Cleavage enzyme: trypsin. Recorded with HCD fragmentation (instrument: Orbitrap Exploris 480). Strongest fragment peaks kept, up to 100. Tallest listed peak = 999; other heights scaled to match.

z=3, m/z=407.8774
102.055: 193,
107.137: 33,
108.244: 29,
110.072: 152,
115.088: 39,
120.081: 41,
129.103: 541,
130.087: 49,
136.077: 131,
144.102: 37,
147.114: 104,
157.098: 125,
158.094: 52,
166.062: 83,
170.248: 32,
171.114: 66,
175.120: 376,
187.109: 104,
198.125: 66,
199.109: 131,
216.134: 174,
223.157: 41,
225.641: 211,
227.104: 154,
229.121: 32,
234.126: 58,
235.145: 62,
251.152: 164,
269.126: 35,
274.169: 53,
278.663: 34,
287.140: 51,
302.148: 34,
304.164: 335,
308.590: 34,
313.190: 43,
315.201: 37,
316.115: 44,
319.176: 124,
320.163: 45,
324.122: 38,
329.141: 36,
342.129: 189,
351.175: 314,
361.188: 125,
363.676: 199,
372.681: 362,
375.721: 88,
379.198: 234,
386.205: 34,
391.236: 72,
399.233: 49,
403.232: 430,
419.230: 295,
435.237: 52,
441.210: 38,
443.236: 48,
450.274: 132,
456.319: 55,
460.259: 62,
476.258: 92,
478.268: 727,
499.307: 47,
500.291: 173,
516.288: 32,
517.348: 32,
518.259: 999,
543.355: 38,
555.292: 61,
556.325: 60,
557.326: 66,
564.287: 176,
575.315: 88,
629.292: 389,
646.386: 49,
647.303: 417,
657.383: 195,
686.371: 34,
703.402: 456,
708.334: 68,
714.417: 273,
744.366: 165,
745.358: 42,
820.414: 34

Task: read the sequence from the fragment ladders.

The 3+ precursor at m/z 407.8774 corresponds to a neutral mass of 1220.610 Da.

The y ladder begins at 19.018 (water plus a proton) and is read from the C-terminus:
y1 175.120: +156.102 = R
y2 304.164: +129.044 = E
y3 403.232: +99.068 = V
y4 518.259: +115.027 = D
y5 647.303: +129.044 = E
y6 744.366: +97.063 = P
Delta mass, final y ion to intact peptide (MH+): 477.25 = a gap (residues unknown)

b series, reading in from the N-terminus, initial value a proton (1.007):
b2 216.134: +215.127 = perhaps K + S (order unknown)
b3 379.198: +163.064 = Y
b4 478.268: +99.070 = V
b5 575.315: +97.047 = P

What the steps support is <215.127>YVPEDVER; they leave the rest open.

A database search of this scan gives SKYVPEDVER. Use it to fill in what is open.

Gap 215.127 -> SK (215.127)
The whole peptide comes to 1220.604 Da, against 1220.610 measured.

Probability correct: 0.99
Labelled peaks: 102.055 is immonium E, 136.077 is immonium Y, 158.094 is y1-17, 175.120 is y1, 198.125 is b2-18, 199.109 is b2-17, 216.134 is b2, 227.104 is internal-PE, 229.121 is internal-VE, 287.140 is y2-17, 304.164 is y2, 324.122 is internal-PED-18, 342.129 is internal-PED, 361.188 is b3-18, 363.676 is y6-18^2+, 372.681 is y6^2+, 379.198 is b3, 386.205 is y3-17, 391.236 is internal-KYV, 403.232 is y3, 450.274 is a4, 460.259 is b4-18, 478.268 is b4, 518.259 is y4, 575.315 is b5, 629.292 is y5-18, 647.303 is y5, 744.366 is y6